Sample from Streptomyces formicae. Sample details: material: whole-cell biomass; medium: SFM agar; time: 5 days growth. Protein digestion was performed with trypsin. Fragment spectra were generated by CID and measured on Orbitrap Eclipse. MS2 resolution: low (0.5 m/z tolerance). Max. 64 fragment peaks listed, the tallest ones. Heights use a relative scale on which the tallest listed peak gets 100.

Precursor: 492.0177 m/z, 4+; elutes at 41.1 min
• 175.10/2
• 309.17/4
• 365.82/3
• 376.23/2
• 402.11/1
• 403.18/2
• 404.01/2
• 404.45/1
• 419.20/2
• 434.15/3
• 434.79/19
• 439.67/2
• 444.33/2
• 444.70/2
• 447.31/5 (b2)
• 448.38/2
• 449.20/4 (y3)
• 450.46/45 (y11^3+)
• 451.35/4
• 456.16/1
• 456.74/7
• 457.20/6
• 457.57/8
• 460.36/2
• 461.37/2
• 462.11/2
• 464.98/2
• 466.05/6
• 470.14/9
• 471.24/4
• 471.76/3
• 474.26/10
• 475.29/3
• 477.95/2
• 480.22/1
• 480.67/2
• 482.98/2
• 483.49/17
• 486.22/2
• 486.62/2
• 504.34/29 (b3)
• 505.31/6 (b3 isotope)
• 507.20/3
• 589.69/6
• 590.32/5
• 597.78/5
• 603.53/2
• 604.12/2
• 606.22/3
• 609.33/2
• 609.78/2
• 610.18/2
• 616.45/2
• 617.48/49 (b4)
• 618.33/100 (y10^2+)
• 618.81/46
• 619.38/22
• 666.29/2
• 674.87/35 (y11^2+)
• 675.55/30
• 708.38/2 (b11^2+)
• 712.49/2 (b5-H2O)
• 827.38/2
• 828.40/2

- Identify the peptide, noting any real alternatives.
  [TMTpro]-AAGLIGNRPC[Carbamidomethyl]TTHHR - very high